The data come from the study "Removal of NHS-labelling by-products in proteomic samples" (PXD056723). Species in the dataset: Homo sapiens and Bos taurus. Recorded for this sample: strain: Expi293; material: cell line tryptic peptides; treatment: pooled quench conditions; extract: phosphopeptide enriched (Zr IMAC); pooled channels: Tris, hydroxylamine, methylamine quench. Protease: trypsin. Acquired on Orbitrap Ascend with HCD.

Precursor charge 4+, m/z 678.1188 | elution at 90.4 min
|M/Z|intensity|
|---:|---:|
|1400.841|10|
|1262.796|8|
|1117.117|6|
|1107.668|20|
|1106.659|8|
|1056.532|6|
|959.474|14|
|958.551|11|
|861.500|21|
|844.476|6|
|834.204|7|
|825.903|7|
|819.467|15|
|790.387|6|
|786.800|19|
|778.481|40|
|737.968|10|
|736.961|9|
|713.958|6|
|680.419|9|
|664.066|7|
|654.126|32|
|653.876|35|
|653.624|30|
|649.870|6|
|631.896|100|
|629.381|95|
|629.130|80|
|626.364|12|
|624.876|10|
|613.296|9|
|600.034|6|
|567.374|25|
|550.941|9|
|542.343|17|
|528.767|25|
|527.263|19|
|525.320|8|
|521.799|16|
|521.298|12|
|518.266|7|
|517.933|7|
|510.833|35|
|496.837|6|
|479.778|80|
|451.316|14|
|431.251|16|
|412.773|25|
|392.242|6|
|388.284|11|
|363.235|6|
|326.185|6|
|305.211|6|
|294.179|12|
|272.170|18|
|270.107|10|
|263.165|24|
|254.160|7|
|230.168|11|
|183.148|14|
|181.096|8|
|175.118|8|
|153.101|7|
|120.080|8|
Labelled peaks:
| m/z | ion |
|---|---|
| 631.896 | b6^2 |
| 479.778 | y9-H3PO4^2 |
| 778.481 | b9-H3PO4^2 |
| 653.876 | p-H3PO4^4 iso1 |
| 510.833 | b4^2 |
| 654.126 | p-H3PO4^4 iso2 |
| 653.624 | p-H3PO4^4 |
| 567.374 | b5^2 |
| 528.767 | y9^2 |
| 412.773 | b2^2 |
| 263.165 | y4^2 |
| 861.500 | y8-H3PO4 |
| 272.170 | y2 |
| 431.251 | y8-H3PO4^2 |
| 959.474 | y8 |
| 958.551 | y9-H3PO4 |
| 680.419 | b7^2 |
| 736.961 | b8^2 |
| 525.320 | y4 |
| 175.118 | y1 |
| 1262.796 | b6 |
| 254.160 | y2-H2O |
| 1056.532 | y9 |
| 392.242 | b1 |
| 305.211 | intact tag |
| 326.185 | y6-H3PO4^2 |
Suggested sequence: (tmtpro)-SK(tmtpro)PVLEPLT(ph)PPLGS(ph)PRPR 99%
Formula: C104[13C]14H201N27[15N]4O36P2
Calculated mass: 2708.4677 Da
Mass error: -8.0 ppm
Share of listed intensity explained: 53%
Protein match: Pleckstrin homology domain-containing family G member 2 (PLEKHG2, Q9H7P9)